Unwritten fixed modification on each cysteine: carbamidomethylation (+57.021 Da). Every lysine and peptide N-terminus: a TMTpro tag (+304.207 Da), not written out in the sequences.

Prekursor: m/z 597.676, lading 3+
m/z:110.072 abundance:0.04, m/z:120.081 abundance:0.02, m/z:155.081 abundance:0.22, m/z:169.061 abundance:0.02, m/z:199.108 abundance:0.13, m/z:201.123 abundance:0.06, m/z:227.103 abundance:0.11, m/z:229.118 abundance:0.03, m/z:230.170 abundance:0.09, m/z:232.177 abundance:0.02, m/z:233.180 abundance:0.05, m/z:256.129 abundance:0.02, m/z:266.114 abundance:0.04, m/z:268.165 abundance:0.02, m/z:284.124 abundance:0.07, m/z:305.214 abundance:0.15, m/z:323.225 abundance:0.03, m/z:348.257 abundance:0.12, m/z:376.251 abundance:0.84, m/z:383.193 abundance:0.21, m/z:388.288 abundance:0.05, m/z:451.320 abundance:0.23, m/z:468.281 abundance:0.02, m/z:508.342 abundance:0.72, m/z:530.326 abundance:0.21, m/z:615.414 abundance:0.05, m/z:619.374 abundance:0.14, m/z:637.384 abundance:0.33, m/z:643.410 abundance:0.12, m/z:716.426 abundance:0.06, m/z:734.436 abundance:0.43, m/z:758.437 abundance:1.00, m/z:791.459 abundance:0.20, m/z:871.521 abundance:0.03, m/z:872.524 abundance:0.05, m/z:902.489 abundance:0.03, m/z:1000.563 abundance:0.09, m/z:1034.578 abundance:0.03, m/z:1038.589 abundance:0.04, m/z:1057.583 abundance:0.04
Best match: APGLDIEGPEGK
Reliability: 0.99
Lower-ranked matches: -
PTMs: only the fixed ones | Elemental formula: C67[13C]14H133N15[15N]4O25 | Theoretical neutral mass: 1790.0071 Da | Intensity explained: 92% | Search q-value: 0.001 | From protein: LOW QUALITY PROTEIN: neuroblast differentiation-associated protein AHNAK-like (LOC103063636, A0A9F5N5L0) | Taxon: Python bivittatus | Termini: one end was not made by the enzyme
Matched peaks: 451.320 [y1] | 508.342 [y2] | 637.384 [y3] | 734.436 [y4] | 791.459 [y5] | 376.251 [b1] | 530.326 [b3] | 643.410 [b4] | 758.437 [b5] | 871.521 [b6] | 1000.563 [b7] | 1057.583 [b8] | 619.374 [y3-H2O] | 716.426 [y4-H2O] | 902.489 [y6-H2O] | 348.257 [a1] | 615.414 [a4] | 155.081 [int. PG] | 199.108 [int. PE-CO] | 201.123 [int. LD-CO] | 227.103 [int. PE] | 229.118 [int. LD] | 266.114 [int. EGP-H2O] | 268.165 [int. PGL] | 284.124 [int. EGP] | 383.193 [int. PGLD] | 305.214 [intact tag]

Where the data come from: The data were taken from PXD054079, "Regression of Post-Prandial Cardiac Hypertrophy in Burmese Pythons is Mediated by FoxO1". The sample derives from Python bivittatus. Experimental condition: material: heart ventricle tissue; mixed: pooled feeding timepoints (TMT multiplex). The protease here was trypsin. Instrument = Q Exactive HF-X. Fragment m/z values are singly charged equivalents where a charge could be assigned, and as recorded otherwise.